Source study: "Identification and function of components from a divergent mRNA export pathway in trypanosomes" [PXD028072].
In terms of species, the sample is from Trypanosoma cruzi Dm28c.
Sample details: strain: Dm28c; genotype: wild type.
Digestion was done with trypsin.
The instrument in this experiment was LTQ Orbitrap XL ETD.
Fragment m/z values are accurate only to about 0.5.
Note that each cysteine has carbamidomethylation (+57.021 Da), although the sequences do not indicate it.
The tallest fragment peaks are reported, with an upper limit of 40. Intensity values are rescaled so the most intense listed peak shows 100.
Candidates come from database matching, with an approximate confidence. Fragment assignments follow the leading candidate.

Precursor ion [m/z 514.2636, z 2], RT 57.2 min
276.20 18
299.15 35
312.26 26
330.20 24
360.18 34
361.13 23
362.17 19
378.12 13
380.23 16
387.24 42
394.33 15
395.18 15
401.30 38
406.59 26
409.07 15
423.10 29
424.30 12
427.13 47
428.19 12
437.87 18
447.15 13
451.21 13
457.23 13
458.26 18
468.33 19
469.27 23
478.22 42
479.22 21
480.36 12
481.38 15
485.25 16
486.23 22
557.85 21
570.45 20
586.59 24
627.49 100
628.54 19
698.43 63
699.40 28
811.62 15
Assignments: 276.20 [y2 +TR], 570.45 [y4 +FF], 627.49 [y5 +G], 698.43 [y6 +A], 811.62 [y7 +L], 330.20 [b3 +DTL], 401.30 [b4 +A], 458.26 [b5 +G], 312.26 [b3-H2O], 628.54 [y5 isotope], 699.40 [y6 isotope]
Plausible peptides:
1. DTLAGFFTR: almost certain
PTMs: none
Theoretical neutral mass: 1026.5134 Da
Precursor error: -0.8 ppm
Matched intensity: 37%
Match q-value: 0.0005
Protein's organism: Trypanosoma cruzi
Residues the ladder does not order: D1-T2, T8-R9